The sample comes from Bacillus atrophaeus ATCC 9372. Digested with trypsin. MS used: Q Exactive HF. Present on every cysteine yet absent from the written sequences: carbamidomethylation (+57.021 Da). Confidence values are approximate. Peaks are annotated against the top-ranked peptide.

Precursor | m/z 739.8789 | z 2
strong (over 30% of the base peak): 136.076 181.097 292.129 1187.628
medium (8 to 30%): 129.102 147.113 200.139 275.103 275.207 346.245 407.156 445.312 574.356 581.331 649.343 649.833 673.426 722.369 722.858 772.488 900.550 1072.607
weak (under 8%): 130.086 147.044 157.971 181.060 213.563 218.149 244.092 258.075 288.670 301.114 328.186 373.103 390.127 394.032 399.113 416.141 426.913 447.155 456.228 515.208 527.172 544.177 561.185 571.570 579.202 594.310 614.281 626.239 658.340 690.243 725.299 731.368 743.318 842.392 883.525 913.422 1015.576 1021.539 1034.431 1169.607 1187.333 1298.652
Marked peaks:
y1 +K	147.113
y2 +K	275.207
y3 +A	346.245
y4 +V	445.312
y5 +E	574.356
y6 +V	673.426
y7 +V	772.488
y8 +Q	900.550
y9 +D	1015.576
y10 +G	1072.607
y11 +D	1187.628
y11++	594.310
y12++ +Q	658.340
b2 +YQ	292.129
b3 +D	407.156
b5 +GD	579.202
b9	1034.431
y1-H2O	129.102
y1-NH3	130.086
y8-NH3	883.525
y11-H2O	1169.607
y12-NH3	1298.652
y12-H2O++	649.343
y12-NH3++	649.833
b2-NH3	275.103
b3-NH3	390.127
b4-NH3	447.155
b5-H2O	561.185
b6-NH3	690.243
precursor-NH3++	731.368
int. AK	200.139
int. QD	244.092
int. QDG	301.114
int. VVE	328.186
int. QDGD	416.141
imm Y	136.076
Top candidate: YQDGDQVVEVAKK (0.99)
Mods: none; Error: +1.3 ppm; Share of listed intensity explained: 73%; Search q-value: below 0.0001; Neutral mass: 1477.743 Da; Order not shown by the fragments: none